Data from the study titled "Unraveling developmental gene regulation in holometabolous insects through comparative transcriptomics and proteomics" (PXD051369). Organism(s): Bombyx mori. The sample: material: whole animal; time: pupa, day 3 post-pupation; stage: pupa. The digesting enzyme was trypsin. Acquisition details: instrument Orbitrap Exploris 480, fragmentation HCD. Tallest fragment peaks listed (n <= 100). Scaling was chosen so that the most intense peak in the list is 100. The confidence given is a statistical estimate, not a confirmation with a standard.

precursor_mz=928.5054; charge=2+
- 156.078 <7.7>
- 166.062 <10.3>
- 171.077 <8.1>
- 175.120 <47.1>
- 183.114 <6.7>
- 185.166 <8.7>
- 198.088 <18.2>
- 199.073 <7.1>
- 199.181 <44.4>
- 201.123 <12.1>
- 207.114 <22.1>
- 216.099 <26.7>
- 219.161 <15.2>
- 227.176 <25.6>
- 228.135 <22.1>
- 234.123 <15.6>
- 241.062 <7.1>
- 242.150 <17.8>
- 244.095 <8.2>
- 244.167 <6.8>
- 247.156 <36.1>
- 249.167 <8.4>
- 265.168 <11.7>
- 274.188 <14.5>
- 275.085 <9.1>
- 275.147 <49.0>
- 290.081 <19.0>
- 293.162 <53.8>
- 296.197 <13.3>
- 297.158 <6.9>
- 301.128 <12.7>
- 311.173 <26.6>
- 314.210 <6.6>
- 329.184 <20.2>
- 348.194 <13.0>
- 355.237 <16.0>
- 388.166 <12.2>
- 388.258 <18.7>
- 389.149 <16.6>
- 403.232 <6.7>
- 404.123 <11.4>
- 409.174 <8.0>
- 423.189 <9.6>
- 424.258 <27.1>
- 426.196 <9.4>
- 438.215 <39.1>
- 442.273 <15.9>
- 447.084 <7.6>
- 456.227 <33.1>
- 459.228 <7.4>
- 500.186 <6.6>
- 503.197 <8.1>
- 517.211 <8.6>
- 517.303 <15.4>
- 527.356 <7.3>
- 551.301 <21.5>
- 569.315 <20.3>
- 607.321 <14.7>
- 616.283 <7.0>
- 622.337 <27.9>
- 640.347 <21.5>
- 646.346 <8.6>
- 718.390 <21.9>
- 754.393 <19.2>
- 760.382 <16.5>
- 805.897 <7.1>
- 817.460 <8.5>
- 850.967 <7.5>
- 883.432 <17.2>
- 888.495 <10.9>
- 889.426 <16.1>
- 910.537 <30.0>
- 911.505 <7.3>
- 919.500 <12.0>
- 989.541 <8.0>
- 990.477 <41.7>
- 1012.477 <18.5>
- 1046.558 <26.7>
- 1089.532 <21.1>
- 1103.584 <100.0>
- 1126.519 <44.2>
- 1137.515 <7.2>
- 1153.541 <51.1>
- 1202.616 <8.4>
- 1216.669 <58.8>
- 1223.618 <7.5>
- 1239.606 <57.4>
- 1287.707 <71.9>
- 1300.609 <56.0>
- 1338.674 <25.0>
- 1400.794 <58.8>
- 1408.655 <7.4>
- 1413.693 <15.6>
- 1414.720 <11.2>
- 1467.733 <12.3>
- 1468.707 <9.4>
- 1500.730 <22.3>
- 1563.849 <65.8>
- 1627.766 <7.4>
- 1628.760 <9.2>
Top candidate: (ac)-LHYLALGGTAVGTGLNTR - favoured, 65%
Identified fragments: 1103.584 = y(12) | 1287.707 = y(14) | 1563.849 = y(16) | 1216.669 = y(13) | 1400.794 = y(15) | 293.162 = b(2) | 275.147 = b(2)-H2O | 175.120 = y(1) | 438.215 = b(3)-H2O | 456.227 = b(3) | 622.337 = b(5)-H2O | 1046.558 = y(11) | 216.099 = int(GGT) | 311.173 = int(LNT-H2O) | 228.135 = int(LGG) | 718.390 = y(7) | 551.301 = b(4)-H2O | 640.347 = b(5) | 569.315 = b(4) | 329.184 = int(LNT) | 198.088 = int(GGT-H2O) | 242.150 = int(ALG) | 355.237 = int(LALG) | 348.194 = int(YLA) | 919.500 = precursor-H2O^2 | 265.168 = a(2) | 888.495 = y(9) | 817.460 = y(8) | 989.541 = y(10) | 850.967 = y(17)^2